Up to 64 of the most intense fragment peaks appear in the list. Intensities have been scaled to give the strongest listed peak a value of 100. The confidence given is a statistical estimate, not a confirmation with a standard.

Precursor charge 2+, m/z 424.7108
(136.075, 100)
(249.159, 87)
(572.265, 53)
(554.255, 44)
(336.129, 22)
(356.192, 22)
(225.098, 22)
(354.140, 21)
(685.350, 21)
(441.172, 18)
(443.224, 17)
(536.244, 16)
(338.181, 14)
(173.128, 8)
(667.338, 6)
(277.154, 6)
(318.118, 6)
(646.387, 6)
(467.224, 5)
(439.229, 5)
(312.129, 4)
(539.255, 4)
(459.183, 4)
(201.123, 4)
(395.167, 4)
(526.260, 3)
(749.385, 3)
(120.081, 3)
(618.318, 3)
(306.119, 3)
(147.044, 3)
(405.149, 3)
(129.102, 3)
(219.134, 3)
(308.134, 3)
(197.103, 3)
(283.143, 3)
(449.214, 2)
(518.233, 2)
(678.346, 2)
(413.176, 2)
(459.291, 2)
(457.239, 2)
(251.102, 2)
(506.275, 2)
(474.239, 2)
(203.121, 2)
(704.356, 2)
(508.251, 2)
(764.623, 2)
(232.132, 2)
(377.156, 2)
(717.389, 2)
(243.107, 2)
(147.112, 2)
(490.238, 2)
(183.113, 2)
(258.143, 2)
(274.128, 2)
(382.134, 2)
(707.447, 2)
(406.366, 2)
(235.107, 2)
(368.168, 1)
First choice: YIESHSI
P(correct): 0.99
Other candidates: none found
PTMs: none; Precursor mass error: -0.6 ppm; Share of listed intensity explained: 78%; Bonds covered: 5 of 6; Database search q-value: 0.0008; From protein: D-alanine aminotransferase (dat, P63511); Residues: 276-282; Species: Staphylococcus aureus; Measured neutral mass: 847.407 Da
Peak identities: 136.075 is imm(Y) | 197.103 is SH-CO internal | 201.123 is y2-H2O | 219.134 is y2 | 225.098 is SH internal | 249.159 is a2 | 277.154 is b2 | 312.129 is SHS internal | 336.129 is ESH-H2O internal | 338.181 is y3-H2O | 354.140 is ESH internal | 356.192 is y3 | 441.172 is ESHS internal | 443.224 is y4 | 467.224 is IESH internal | 554.255 is y5-H2O | 572.265 is y5 | 667.338 is y6-H2O | 685.350 is y6

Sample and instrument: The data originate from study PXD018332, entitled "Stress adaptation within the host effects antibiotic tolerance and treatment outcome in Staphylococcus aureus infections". Organism(s): Staphylococcus aureus. Protease used: trypsin. The measurements were made on Q Exactive.